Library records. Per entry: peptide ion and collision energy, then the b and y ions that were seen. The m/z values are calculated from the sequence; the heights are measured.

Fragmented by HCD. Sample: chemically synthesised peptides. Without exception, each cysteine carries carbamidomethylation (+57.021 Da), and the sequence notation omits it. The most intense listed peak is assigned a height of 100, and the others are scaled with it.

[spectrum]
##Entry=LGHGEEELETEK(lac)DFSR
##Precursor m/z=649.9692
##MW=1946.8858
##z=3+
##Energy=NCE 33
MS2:
175.119;22 [y1+]
262.151;20 [y2+]
308.172;16 [b3+]
362.685;12 [y5++]
365.193;7 [b4+]
376.664;12 [b7++]
409.219;55 [y3+]
427.206;3 [y6++]
433.206;7 [b8++]
477.730;7 [y7++]
494.236;14 [b5+]
524.246;92 [y4+]
548.251;5 [b10++]
623.278;23 [b6+]
724.362;98 [y5+]
752.321;100 [b7+]
853.405;57 [y6+]
865.405;45 [b8+]
954.453;95 [y7+]
994.448;29 [b9+]
1083.495;29 [y8+]
1095.495;3 [b10+]
1224.538;8 [b11+]

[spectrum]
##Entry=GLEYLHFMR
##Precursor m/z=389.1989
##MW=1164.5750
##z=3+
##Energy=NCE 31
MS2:
171.113;44 [b2+]
175.119;34 [y1+]
227.118;1 [y3++]
295.647;100 [y4++]
300.155;2 [b3+]
306.159;28 [y2+]
352.189;43 [y5++]
357.184;1 [b6++]
433.721;31 [y6++]
453.228;98 [y3+]
496.239;1 [b8++]
498.242;68 [y7++]
554.784;1 [y8++]
590.287;92 [y4+]
703.371;52 [y5+]
713.362;1 [b6+]
866.434;5 [y6+]

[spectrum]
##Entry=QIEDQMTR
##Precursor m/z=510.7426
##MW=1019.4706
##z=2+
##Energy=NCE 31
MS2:
175.119;34 [y1+]
242.150;9 [b2+]
268.136;1 [y4++]
276.167;28 [y2+]
371.193;3 [b3+]
407.207;28 [y3+]
535.266;32 [y4+]
650.293;44 [y5+]
779.335;100 [y6+]
892.419;9 [y7+]

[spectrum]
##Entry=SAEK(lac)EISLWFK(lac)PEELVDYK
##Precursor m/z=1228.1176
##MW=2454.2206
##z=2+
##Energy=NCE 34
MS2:
147.113;13 [y1+]
159.076;9 [b2+]
288.119;14 [b3+]
310.176;36 [y2+]
425.203;29 [y3+]
488.235;37 [b4+]
524.271;19 [y4+]
617.278;37 [b5+]
637.356;18 [y5+]
670.343;11 [y10++]
730.362;10 [b6+]
766.398;13 [y6+]
817.394;9 [b7+]
895.441;3 [y7+]
992.494;100 [y8+]
1116.557;3 [b9+]
1184.602;3 [y18++]
1192.610;23 [y9+]
1339.678;18 [y10+]
1525.757;10 [y11+]
1725.873;5 [y13+]